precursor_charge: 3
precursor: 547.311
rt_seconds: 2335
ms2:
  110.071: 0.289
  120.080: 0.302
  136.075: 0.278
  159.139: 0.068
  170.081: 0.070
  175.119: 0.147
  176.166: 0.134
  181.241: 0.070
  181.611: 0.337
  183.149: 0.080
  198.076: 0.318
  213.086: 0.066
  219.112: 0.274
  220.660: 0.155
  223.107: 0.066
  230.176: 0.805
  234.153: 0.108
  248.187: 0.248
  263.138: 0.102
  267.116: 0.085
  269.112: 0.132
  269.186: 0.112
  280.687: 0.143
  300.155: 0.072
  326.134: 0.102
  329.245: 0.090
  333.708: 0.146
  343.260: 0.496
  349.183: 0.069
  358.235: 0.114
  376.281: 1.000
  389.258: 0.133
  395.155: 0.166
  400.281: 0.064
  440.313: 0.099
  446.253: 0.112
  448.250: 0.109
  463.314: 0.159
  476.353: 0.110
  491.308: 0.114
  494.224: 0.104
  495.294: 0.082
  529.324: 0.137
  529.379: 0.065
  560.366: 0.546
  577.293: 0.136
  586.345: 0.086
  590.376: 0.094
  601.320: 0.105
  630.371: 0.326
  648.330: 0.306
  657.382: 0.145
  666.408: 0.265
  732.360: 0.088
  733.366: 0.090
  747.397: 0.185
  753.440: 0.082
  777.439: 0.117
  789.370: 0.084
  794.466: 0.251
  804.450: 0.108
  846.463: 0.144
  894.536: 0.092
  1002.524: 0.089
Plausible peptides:
1) [+229.1629]-LPPEQVVAEVSSR | very high
Calculated mass: 1638.9144 Da
Backbone bonds with an ion: 8 of 12
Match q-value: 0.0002
Protein match: Tol-Pal system protein TolR (tolR, P0ABV8)
Taxon: Escherichia coli
Neutral mass: 1638.911 Da
Fragment ions:
175.119,y1
300.155,VAE internal
349.183,y3
448.250,y4
577.293,y5
648.330,y6
666.408,b4
747.397,y7
777.439,b5-17
794.466,b5
846.463,y8

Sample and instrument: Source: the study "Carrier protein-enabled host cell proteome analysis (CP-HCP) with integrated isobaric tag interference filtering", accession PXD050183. The analysed material came from Escherichia coli. The proteins underwent trypsin digestion. MS/MS on Orbitrap Fusion, fragmentation by HCD.